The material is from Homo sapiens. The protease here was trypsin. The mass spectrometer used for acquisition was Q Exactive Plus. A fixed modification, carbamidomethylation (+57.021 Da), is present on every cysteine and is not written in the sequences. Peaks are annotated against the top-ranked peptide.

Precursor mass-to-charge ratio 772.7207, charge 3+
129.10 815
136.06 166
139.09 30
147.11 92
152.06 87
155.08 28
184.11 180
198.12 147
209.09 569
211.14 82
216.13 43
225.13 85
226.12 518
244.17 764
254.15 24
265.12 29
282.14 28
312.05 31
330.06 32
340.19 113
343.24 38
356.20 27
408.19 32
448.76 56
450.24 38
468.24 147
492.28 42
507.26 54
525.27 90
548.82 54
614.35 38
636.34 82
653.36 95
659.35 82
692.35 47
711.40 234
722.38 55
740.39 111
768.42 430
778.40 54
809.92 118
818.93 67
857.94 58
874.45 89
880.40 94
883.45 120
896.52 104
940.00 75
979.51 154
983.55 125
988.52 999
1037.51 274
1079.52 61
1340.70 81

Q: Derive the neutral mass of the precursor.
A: 2315.140 Da, obtained as 3 × (m/z − 1.00728).

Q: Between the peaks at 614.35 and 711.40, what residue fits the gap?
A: The spacing comes out at 97.05. That corresponds to proline (P), residue mass 97.05.

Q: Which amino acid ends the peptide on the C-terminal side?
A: Residue: lysine (K).

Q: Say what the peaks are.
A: 147.11 = y1+; 244.17 = y2+; 343.24 = y3+; 614.35 = y6+; 711.40 = y7+; 356.20 = y7++; 768.42 = y8+; 896.52 = y9+; 448.76 = y9++; 983.55 = y10+; 492.28 = y10++; 548.82 = y11++; 1340.70 = y13+; 1037.51 = y19++; 129.10 = y1-H2O+; 818.93 = y16-H3PO4++; 883.45 = y17-H3PO4++; 940.00 = y18-H3PO4++; 988.52 = y19-H3PO4++; 225.13 = b2-H2O+; 155.08 = int GP; 198.12 = int SK-H2O; 211.14 = int PL; 216.13 = int SK; 282.14 = int PPS; 340.19 = int PLE; 468.24 = int PLEQ

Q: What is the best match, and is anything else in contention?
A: NKPLEQS[+79.9663]VEDLSKGPPSSVPK
Chance of being right: 0.99
Other possibilities: n/a

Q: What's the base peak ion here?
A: The peak at m/z 988.52 is assigned to y19-H3PO4++, which represents the last 19 residues (PLEQSVEDLSKGPPSSVPK), charge 2+ after loss of phosphoric acid.

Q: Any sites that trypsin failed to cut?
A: The chain stayed uncut after K13, which makes 1.